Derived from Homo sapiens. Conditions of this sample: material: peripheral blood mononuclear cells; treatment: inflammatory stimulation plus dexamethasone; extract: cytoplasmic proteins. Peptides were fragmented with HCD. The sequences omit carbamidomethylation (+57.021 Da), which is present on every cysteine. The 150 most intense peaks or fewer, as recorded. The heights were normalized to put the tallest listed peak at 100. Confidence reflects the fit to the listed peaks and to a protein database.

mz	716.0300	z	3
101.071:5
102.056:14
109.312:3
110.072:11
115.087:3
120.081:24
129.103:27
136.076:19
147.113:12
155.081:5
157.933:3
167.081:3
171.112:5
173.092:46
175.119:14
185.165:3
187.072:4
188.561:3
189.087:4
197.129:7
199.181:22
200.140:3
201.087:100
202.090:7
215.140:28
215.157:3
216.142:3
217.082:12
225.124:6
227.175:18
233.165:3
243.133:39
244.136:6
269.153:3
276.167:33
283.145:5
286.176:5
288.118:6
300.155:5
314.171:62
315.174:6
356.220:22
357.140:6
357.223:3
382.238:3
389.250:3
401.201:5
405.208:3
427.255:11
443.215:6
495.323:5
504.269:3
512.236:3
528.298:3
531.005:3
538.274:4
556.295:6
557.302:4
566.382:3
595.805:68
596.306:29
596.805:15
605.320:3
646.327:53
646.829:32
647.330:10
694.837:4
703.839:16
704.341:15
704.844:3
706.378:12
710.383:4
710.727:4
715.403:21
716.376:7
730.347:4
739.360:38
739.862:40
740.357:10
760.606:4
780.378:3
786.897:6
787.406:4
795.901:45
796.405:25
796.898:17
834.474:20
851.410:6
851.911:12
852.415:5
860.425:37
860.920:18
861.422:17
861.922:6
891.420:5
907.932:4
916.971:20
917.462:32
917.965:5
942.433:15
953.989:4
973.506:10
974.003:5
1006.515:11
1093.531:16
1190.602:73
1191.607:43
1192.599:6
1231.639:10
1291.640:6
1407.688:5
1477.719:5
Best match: AEILEIADTPSGDKTSLETR
How sure: 0.90
Theoretical neutral mass: 2145.0801 Da
Error: -5.6 ppm
Intensity explained: 78%
Cleavages seen: 15 of 19
Source protein: Annexin A6 (ANXA6, P08133)
Residues: 527-546
Residues the ladder does not order: A1-E2, P10-S11, G12-D13, S16-L17
Peak labels: 102.056 imm. E; 173.092 a2; 175.119 y1; 187.072 internal AD; 189.087 internal TS; 199.181 internal IL-CO; 201.087 b2; 202.090 b2+i; 215.140 internal EI-CO; 216.142 internal EI-CO+i; 217.082 internal DT; 225.124 internal EI-H2O; 227.175 internal IL; 243.133 internal EI; 244.136 internal EI+i; 276.167 y2; 286.176 a3; 288.118 internal ADT; 300.155 internal IAD; 314.171 b3; 315.174 b3+i; 356.220 internal EIL; 357.140 internal PSGD; 357.223 internal EIL+i; 401.201 internal IADT; 405.208 y3; 427.255 b4; 538.274 y10-H2O²⁺; 556.295 b5; 557.302 b5+i; 595.805 y11²⁺; 596.306 y11²⁺+i; 596.805 y11²⁺+2i; 605.320 y5; 646.327 y12²⁺; 646.829 y12²⁺+i; 647.330 y12²⁺+2i; 694.837 y13-H2O²⁺; 703.839 y13²⁺; 704.341 y13²⁺+i; 704.844 y13²⁺+2i; 706.378 y6; 730.347 y14-H2O²⁺; 739.360 y14²⁺; 739.862 y14²⁺+i; 740.357 y14²⁺+2i; 786.897 y15-H2O²⁺; 795.901 y15²⁺; 796.405 y15²⁺+i; 834.474 y7; 851.410 y16-H2O²⁺; 851.911 y16-NH3²⁺; 852.415 y16-NH3²⁺+i; 860.425 y16²⁺; 860.920 y16²⁺+i; 861.422 y16²⁺+2i; 861.922 y16²⁺+3i; 916.971 y17²⁺; 973.506 y18²⁺; 974.003 y18²⁺+i; 1006.515 y9; 1190.602 y11; 1191.607 y11+i; 1192.599 y11+2i; 1291.640 y12; 1477.719 y14